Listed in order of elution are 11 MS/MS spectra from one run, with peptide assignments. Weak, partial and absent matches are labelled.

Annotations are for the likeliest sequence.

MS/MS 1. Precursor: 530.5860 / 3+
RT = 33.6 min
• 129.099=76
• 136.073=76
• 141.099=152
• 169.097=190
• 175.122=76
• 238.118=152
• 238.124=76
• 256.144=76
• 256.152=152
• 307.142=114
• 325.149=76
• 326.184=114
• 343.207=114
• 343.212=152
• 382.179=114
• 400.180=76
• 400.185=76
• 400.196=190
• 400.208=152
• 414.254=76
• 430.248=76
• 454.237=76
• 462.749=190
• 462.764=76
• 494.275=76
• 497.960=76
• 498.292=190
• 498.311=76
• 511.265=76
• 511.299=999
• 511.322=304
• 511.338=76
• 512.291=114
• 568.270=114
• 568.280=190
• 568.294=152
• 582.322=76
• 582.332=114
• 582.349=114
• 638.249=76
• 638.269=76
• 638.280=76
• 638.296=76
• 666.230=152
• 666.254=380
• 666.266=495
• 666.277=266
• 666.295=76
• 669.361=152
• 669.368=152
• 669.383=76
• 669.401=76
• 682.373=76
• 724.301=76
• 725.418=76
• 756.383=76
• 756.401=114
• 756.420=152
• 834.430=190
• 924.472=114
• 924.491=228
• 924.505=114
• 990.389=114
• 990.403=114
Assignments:
175.122 → y1
343.207 → y3
414.254 → y4
511.299 → y5
256.152 → y5++
582.332 → y6
669.368 → y7
756.401 → y8
924.491 → y10
462.749 → y10++
666.266 → b6
326.184 → y3-NH3
494.275 → y5-NH3
454.237 → y10-NH3++
400.196 → b4-H3PO4
568.280 → b6-H3PO4
990.403 → b10-H2O
638.269 → a6
Leading candidate: RSSS[Phospho]PAPASSAPAPAR 70%; else RSS[Phospho]SPAPASSAPAPAR 15%; else RS[Phospho]SSPAPASSAPAPAR 10%
Neutral mass: 1588.736 Da

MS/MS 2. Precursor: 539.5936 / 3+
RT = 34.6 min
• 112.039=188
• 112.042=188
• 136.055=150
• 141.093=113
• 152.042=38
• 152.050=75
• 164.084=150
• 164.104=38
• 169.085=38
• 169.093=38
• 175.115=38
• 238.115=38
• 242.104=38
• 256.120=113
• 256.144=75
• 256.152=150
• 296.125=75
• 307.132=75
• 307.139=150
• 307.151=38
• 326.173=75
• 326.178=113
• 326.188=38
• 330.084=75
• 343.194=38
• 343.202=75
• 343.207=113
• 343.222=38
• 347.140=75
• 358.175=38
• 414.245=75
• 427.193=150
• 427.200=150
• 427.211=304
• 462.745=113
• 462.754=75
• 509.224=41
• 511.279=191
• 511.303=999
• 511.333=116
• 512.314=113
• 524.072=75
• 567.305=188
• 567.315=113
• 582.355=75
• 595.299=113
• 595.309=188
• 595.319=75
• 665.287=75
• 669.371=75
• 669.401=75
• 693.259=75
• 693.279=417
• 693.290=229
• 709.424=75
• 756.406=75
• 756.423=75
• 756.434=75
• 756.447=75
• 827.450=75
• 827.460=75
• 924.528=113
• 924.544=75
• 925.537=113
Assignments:
343.207 → y3
414.245 → y4
511.303 → y5
256.152 → y5++
669.371 → y7
756.406 → y8
827.450 → y9
462.745 → y10++
693.279 → b6
347.140 → b6++
326.178 → y3-NH3
427.200 → b4-H3PO4
595.299 → b6-H3PO4
Leading candidate: RSNS[Phospho]PAPASSAPAPAR 85%; else RS[Phospho]NSPAPASSAPAPAR 10%
Mods: phosphorylation on S4; Molecular formula: C63H106N23O25P; Error: +7.5 ppm; Species: Chlamydomonas reinhardtii; Neutral mass: 1615.759 Da

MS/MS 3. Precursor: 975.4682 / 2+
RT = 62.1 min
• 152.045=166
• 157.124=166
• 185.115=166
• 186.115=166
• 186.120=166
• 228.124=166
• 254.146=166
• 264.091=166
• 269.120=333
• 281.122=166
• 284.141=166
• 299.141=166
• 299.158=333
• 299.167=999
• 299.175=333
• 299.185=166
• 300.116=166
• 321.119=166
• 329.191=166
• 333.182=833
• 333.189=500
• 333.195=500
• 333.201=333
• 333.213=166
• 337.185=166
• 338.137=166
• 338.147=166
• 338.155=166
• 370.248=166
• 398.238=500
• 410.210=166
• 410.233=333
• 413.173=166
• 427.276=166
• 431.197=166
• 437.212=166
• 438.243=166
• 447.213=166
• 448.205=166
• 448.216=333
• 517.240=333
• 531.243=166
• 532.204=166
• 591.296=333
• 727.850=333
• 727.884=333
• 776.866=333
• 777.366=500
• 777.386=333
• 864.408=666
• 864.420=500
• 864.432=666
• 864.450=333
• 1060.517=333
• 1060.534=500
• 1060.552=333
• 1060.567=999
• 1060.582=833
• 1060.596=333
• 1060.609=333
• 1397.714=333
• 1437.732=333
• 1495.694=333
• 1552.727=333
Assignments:
333.189 → y3
448.216 → y4
777.366 → y7
864.408 → y8
1060.534 → y10
299.175 → b3
398.238 → b4
431.197 → y4-NH3
727.850 → y16-H3PO4++
777.386 → y17-H3PO4++
438.243 → b5-NH3
370.248 → a4
Leading candidate: ALNVGPGGGS[Phospho]PVSTVEDTGR 90%
Mods: phosphorylation on S10; Molecular formula: C77H129N24O33P; Error: +16.8 ppm; Species: Chlamydomonas reinhardtii; Neutral mass: 1948.922 Da

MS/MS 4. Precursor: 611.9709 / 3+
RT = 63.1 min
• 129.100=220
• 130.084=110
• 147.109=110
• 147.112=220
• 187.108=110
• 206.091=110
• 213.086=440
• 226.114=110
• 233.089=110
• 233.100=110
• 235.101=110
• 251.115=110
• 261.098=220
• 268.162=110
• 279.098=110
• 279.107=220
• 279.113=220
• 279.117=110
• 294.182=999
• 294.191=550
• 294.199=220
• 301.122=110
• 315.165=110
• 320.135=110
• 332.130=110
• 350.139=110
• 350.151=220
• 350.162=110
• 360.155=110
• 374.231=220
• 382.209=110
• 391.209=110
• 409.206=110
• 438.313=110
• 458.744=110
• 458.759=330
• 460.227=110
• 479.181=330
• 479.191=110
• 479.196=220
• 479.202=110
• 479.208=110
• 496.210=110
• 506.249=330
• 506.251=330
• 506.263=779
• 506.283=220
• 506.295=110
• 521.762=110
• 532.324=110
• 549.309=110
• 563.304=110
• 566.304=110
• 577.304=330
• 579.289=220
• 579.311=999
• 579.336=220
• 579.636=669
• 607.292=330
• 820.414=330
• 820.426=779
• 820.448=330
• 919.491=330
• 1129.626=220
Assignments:
147.112 → y1
294.182 → y2
409.206 → y3
506.263 → y4
577.304 → y5
382.209 → y7++
820.414 → y8
919.491 → y9
1129.626 → y11
130.084 → y1-NH3
315.165 → int GSVA
360.155 → int PDF
Leading candidate: AS[Phospho]HAEKPLVGSVAPDFK as its M+1 isotope 99%
Mods: phosphorylation on S2; Molecular formula: C79H126N21O27P; Species: Chlamydomonas reinhardtii; Neutral mass: 1832.891 Da (M+1 peak)

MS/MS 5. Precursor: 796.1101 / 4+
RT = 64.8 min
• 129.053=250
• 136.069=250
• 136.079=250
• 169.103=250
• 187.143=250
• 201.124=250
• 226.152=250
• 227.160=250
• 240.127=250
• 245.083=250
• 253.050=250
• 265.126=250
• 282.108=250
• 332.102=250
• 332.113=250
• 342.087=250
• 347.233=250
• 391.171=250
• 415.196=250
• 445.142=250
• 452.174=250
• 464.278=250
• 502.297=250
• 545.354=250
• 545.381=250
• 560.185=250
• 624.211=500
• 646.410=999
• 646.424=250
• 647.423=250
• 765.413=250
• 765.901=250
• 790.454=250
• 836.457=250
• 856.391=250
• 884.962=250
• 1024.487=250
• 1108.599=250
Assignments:
347.233 → y3
545.381 → y5
646.410 → y6
765.413 → y14++
836.457 → y16++
884.962 → y17++
332.113 → b3
624.211 → b5
136.079 → immonium Y
Leading candidate: SDEYEDDEEDDAPAAPKDDDVDVTVVTVK 90%
Mods: none; Molecular formula: C132H201N31O60; Error: +15.2 ppm; Species: Chlamydomonas reinhardtii; Neutral mass: 3180.411 Da

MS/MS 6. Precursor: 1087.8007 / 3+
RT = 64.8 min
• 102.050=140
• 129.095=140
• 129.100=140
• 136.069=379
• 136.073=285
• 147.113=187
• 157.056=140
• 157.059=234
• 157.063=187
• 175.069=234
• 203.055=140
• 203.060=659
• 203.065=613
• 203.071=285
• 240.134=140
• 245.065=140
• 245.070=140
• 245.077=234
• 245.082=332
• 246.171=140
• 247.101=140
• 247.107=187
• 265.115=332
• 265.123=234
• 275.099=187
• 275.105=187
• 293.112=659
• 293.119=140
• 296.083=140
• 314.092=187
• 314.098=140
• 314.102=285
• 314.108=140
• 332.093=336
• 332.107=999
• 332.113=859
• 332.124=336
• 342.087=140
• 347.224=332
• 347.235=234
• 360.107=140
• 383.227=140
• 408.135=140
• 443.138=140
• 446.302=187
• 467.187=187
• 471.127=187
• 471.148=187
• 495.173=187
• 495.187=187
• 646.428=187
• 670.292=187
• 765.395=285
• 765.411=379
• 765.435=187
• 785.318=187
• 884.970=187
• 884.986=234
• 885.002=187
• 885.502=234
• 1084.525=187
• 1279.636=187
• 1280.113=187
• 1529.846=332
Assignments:
147.113 → y1
347.224 → y3
446.302 → y4
765.411 → y14++
884.970 → y17++
203.065 → b2
332.107 → b3
314.098 → b3-H2O
175.069 → a2
240.134 → int APA
136.073 → immonium Y
Leading candidate: SDEY[Phospho]EDDEEDDAPAAPKDDDVDVTVVTVK 80%; else none of these 20%
Neutral mass: 3260.380 Da

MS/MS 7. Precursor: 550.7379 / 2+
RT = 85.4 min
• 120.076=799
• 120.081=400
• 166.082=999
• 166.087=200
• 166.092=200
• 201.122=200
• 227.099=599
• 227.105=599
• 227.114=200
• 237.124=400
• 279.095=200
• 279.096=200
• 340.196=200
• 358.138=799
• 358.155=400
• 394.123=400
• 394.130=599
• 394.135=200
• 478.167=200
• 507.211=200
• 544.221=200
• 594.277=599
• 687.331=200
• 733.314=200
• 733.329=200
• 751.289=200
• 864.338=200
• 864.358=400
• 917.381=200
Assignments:
166.087 → y1
237.124 → y2
279.096 → b2
394.123 → b3
507.211 → b4
733.314 → b6
864.338 → b7
917.381 → b8-H2O
120.081 → immonium F
Leading candidate: YDDLPEMAF 99%
Mods: none; Molecular formula: C50H69N9O17S; Error: +7.3 ppm; Species: Chlamydomonas reinhardtii; Neutral mass: 1099.461 Da

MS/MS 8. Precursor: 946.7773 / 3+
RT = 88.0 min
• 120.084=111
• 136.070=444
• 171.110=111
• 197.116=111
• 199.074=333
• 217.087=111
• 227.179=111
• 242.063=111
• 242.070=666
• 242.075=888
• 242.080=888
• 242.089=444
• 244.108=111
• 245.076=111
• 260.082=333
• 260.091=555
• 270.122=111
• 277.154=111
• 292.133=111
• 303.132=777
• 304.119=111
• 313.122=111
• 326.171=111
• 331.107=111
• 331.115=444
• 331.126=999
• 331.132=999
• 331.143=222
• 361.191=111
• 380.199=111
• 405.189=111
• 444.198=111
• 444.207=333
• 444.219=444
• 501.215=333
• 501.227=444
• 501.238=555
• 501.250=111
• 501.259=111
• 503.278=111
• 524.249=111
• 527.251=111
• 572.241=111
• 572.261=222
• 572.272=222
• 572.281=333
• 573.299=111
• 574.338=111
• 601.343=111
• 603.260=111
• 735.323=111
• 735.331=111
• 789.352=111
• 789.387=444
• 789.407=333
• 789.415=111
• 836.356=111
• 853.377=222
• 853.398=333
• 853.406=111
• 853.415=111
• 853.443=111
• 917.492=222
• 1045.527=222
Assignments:
853.377 → y7
260.091 → b2
331.126 → b3
444.207 → b4
501.227 → b5
572.272 → b6
735.331 → b7
444.219 → y4-H2O
789.387 → y7-CH4SO
836.356 → y7-NH3
242.075 → b2-H2O
303.132 → a3
Leading candidate: [Carbamyl]-TDALGAYLLTSDADEYDKPFM[Oxidation]TGER 40%; else none of these 60%
Neutral mass: 2837.310 Da

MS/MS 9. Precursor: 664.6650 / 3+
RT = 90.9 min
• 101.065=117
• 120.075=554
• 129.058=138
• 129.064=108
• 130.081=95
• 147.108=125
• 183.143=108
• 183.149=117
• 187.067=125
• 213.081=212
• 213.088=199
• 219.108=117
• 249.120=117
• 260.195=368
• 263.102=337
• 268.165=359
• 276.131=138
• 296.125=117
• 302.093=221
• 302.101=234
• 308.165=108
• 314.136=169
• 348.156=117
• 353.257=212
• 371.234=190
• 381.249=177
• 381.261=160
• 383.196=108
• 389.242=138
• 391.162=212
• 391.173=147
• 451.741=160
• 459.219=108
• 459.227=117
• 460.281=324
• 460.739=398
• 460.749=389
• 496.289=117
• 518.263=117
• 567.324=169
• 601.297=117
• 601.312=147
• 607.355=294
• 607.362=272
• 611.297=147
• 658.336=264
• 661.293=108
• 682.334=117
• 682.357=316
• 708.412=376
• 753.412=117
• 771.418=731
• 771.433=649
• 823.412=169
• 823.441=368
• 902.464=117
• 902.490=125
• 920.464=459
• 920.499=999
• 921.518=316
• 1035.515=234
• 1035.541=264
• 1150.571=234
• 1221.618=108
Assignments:
260.195 → y2
389.242 → y3
460.281 → y4
607.355 → y5
823.412 → y7
920.464 → y8
460.739 → y8++
1035.515 → y9
518.263 → y9++
611.297 → y11++
129.064 → b2
276.131 → b3
391.162 → b4
601.297 → b6
771.418 → b8
371.234 → y3-H2O
902.464 → y8-H2O
451.741 → y8-H2O++
268.165 → int PLG
296.125 → int PDT-H2O
302.101 → int ADD
314.136 → int PDT
348.156 → int FAE
381.249 → int PLGL
383.196 → int DPLG
Leading candidate: GAFDPLGLADDPDTFAELK 99%
Mods: none; Molecular formula: C90H134N20O31; Error: +10.4 ppm; Neutral mass: 1990.973 Da

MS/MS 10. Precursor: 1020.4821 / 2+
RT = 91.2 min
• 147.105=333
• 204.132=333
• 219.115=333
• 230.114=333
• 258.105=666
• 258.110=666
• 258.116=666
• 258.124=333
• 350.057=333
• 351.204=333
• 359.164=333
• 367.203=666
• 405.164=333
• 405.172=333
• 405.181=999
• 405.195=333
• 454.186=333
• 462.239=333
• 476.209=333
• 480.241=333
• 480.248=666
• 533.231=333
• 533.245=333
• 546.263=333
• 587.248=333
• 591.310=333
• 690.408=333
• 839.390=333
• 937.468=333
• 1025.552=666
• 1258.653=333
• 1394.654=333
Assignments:
204.132 → y2
351.204 → y3
480.248 → y4
258.110 → b2
405.181 → b3
476.209 → b4
533.231 → b5
462.239 → y4-H2O
230.114 → a2
Leading candidate: [Carbamyl]-DVFAGIDDDINDQVEFGK 40%; else none of these 60%
Neutral mass: 2038.950 Da

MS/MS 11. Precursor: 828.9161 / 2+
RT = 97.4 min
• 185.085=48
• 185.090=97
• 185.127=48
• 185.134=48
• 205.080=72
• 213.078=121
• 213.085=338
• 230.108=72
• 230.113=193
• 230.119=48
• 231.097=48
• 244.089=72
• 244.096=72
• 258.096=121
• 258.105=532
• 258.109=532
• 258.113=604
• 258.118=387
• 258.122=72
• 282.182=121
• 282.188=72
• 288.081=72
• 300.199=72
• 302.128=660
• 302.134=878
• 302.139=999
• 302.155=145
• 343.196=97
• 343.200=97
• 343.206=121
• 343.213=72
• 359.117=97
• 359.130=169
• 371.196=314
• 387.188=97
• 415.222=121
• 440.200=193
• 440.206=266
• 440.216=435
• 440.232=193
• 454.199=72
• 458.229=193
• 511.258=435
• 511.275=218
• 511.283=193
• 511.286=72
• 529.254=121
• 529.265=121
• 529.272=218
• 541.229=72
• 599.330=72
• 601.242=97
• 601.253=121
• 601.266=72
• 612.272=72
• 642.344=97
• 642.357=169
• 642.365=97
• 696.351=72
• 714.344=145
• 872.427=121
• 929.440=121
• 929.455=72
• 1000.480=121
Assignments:
205.080 → y2
302.134 → y3
415.222 → y4
258.109 → b2
371.196 → b3
458.229 → b4
529.265 → b5
642.344 → b6
440.216 → b4-H2O
511.258 → b5-H2O
230.113 → a2
343.196 → a3
244.096 → int DGA
288.081 → int DDG
387.188 → int SAID
Leading candidate: [Carbamyl]-DVISAIDDGAIEIPDA 90%
Mods: carbamylation on the N-terminus; Molecular formula: C70H113N17O29; Error: +17.3 ppm; Neutral mass: 1655.818 Da

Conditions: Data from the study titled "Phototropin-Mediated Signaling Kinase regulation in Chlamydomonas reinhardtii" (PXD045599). This one is from Chlamydomonas reinhardtii. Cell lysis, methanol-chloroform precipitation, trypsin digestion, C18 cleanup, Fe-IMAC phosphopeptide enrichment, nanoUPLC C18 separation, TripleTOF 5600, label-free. Cleavage enzyme: trypsin. Data acquired on TripleTOF 5600.